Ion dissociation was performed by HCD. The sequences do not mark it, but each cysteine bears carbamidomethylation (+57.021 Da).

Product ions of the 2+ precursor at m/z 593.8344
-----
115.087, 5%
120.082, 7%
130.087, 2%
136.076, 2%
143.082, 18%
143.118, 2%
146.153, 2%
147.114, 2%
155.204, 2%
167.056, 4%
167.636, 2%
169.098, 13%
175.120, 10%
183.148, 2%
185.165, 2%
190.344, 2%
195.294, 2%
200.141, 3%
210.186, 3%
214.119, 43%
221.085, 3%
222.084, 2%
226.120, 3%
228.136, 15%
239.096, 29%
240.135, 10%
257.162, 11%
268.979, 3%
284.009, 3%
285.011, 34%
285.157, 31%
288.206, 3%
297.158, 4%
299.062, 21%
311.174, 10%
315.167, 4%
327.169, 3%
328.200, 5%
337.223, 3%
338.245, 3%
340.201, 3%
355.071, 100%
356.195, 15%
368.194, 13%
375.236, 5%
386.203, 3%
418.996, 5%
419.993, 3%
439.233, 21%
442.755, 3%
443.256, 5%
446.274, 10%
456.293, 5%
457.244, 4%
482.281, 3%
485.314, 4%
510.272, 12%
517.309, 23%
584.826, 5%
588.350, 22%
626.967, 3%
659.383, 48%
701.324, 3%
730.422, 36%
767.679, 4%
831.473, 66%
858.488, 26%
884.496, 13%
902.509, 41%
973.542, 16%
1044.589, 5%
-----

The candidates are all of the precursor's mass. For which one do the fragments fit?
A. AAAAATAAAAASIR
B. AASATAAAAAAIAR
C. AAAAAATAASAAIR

Candidate A.

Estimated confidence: confident, 99%
Matched peaks: 115.087 a2+ | 143.082 b2+ | 175.120 y1+ | 214.119 b3+ | 257.162 a4+ | 285.157 b4+ | 288.206 y2+ | 315.167 int AAAT | 328.200 a5+ | 356.195 b5+ | 375.236 y3+ | 439.233 b6-H2O+ | 442.755 y10-H2O++ | 446.274 y4+ | 457.244 b6+ | 510.272 b7-H2O+ | 517.309 y5+ | 584.826 precursor-H2O++ | 588.350 y6+ | 659.383 y7+ | 730.422 y8+ | 831.473 y9+ | 884.496 y10-H2O+ | 902.509 y10+ | 973.542 y11+ | 1044.589 y12+